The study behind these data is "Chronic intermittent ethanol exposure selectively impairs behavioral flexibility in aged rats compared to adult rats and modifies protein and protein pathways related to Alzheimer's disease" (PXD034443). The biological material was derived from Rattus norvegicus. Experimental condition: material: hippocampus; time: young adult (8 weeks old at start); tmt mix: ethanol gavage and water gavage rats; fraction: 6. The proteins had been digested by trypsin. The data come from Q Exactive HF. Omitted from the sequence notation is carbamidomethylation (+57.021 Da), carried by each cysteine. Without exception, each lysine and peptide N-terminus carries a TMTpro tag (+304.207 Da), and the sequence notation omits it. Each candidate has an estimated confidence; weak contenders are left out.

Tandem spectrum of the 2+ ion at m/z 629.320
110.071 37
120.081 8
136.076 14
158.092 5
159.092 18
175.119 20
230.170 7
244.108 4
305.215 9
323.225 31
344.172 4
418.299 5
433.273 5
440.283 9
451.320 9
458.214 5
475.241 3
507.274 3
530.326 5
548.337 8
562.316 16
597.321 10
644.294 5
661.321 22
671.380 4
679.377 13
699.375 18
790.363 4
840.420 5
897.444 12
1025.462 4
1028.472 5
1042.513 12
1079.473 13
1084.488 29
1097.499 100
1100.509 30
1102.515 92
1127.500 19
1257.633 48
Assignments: 175.119 [y1 +R], 475.241 [y4 +GGW], 661.321 [y5 +W], 790.363 [y6 +E], 597.321 [b2 +YE], 840.420 [b4 +WG], 897.444 [b5 +G], 158.092 [y1-NH3], 344.172 [y2-NH3], 458.214 [y4-NH3], 644.294 [y5-NH3], 440.283 [a1], 1257.633 [p], 136.076 [immonium Y], 159.092 [immonium W], 305.215 [tag ion]
Assignment: YEWGGWR, near certain
Molecular formula: C54[13C]7H81N13[15N]2O14
Calculated mass: 1256.6263 Da
Explained intensity: 29%
Precursor neutral mass: 1256.625 Da
Residues the ladder does not order: none